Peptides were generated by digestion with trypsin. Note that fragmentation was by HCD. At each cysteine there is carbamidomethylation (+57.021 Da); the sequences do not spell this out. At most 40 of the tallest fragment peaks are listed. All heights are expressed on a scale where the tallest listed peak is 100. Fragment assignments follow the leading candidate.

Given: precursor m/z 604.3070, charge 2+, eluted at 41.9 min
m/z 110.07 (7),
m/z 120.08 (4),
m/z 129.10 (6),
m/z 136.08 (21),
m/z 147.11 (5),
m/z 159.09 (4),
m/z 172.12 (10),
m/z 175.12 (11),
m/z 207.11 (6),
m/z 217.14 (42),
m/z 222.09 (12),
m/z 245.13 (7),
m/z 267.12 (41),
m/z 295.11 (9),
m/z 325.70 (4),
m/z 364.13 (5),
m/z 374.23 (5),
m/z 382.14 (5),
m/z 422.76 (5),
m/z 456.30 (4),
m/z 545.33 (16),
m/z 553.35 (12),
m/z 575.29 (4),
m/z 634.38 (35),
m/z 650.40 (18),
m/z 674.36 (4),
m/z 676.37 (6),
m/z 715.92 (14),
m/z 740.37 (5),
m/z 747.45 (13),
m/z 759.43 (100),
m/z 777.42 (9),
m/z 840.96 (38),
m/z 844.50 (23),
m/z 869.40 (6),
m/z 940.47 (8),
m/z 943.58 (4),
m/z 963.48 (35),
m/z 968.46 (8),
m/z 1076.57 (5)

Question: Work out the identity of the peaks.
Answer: 147.11 -> y1, 545.33 -> y5, 676.37 -> y6, 777.42 -> y7, 963.48 -> y9, 1076.57 -> y10, 245.13 -> b2, 129.10 -> y1-H2O, 217.14 -> a2

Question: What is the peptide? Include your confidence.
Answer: MLGETMPSITK (very strong)